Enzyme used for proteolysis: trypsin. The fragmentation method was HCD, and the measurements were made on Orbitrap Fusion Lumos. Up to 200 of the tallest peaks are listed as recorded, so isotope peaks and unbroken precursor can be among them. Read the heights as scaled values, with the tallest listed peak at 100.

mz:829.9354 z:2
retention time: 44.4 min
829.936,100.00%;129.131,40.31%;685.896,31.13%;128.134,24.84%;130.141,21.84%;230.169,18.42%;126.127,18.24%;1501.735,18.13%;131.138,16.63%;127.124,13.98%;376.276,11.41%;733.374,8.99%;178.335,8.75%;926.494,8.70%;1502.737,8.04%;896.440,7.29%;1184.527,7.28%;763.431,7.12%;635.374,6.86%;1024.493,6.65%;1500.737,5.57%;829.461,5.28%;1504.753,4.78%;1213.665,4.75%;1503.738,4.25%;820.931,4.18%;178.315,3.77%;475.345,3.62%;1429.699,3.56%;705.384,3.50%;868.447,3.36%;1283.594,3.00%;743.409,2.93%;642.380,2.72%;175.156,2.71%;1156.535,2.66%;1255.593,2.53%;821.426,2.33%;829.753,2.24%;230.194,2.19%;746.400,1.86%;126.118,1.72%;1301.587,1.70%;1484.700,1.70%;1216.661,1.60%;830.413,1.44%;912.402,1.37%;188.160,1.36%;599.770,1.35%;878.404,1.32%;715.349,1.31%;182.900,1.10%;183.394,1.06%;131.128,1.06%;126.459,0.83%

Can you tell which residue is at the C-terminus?
Lysine, i.e. K.

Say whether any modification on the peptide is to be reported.
Yes (acetylation on the N-terminus, a TMT 6/10/11-plex tag on K4, carbamidomethylation on C7 and a TMT 6/10/11-plex tag on K9).

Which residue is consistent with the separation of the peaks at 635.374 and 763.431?
gap=128.057; residue=glutamine (Q); residue mass=128.059

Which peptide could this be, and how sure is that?
(ac)-MDSK(tmt)YQC(cam)VK(tmt)
Conf.: 99%

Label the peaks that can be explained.
y1 (376.28); y2 (475.35); y3 (635.37); y4 (763.43); y5 (926.49); y6^2 (642.38); y7^2 (685.90); y8^2 (743.41); b4 (733.37); b5 (896.44); b6 (1024.49); b7 (1184.53); b8 (1283.59); y4-NH3 (746.40); a4 (705.38); a5 (868.45); a7 (1156.54); a8 (1255.59); precursor-H2O^2 (820.93); precursor^2 (829.94); whole tag (230.17); tag reporter (126.12); tag reporter (126.13); tag reporter (127.12); tag reporter (128.13); tag reporter (129.13); tag reporter (130.14); tag reporter (131.14); precursor-H2O^2 M+1 (821.43)

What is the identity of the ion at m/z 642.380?
The peak at m/z 642.380 belongs to y6^2, i.e. the last 6 residues (KYQCVK), charge 2+.

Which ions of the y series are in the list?
y1, y2, y3, y4, y5, y6, y7 and y8.

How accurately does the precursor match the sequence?
That is an error of -0.7 ppm, since the calculated m/z is 829.9359.

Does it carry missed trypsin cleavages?
Missed sites: 1, after K4.